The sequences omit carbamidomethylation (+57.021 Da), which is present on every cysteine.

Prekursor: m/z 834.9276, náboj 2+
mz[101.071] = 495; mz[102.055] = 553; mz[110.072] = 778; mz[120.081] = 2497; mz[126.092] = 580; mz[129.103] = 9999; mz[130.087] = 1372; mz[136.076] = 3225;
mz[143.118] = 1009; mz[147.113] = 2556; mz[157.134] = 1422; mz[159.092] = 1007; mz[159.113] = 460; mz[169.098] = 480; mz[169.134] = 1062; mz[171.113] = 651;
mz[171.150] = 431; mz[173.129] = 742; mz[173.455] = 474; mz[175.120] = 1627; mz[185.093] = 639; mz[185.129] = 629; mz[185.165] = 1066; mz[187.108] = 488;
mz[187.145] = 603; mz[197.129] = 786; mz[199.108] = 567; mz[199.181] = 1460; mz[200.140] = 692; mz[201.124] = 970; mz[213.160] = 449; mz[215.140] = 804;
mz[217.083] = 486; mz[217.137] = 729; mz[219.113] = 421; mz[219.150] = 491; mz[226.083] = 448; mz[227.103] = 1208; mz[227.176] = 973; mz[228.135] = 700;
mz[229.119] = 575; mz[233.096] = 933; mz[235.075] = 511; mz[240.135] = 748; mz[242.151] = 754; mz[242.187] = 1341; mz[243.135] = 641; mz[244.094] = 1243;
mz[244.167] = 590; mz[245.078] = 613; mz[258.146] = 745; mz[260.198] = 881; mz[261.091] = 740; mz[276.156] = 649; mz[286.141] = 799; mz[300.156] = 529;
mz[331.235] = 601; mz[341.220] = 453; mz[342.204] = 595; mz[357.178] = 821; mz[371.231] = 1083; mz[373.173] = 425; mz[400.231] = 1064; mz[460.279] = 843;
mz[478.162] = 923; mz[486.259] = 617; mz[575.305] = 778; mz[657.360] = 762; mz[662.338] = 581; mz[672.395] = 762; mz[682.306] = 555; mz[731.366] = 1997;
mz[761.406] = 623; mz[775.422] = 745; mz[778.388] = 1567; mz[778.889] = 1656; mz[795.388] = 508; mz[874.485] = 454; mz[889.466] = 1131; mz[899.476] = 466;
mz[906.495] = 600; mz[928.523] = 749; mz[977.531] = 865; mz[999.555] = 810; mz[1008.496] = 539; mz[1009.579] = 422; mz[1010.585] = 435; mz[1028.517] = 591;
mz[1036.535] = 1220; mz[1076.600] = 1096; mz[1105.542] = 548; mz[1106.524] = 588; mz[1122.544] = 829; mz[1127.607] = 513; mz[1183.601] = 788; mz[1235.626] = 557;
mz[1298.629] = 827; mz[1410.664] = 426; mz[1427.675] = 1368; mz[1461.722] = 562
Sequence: IKEDFFNSIDEAIK
Certainty: 99%
Mods: none; Elemental formula: C76H117N17O25; Theoretical neutral mass: 1667.8407 Da; Mass error: -0.0 ppm; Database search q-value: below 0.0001; Observed mass: 1667.841 Da; Stretches of unproven order: S8-I9
Peak labels: y1-18 129.103 | y1 147.113 | imm F 120.081 | y13^2 iso1 778.889 | y13^2 778.388 | y1-17 130.087 | y12 1427.675 | b2 242.187 | y9 1036.535 | y8 889.466 | b3 371.231 | y2 260.198 | y4 460.279 | y11 1298.629 | y10 1183.601 | y5 575.305 | y7 775.422 | b4 486.259 | y3 331.235 | imm E 102.055 | int KED 373.173

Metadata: Recorded for this sample: organism: mouse cecal microbiota; treatment: 100% U-13C glucose labelling; medium: deoxygenated M9 medium with 0.3 g/L sodium thioglycolate; setting: anaerobic incubation. Digestion: trypsin. Fragmentation was carried out by HCD, with Orbitrap Fusion Lumos as the instrument.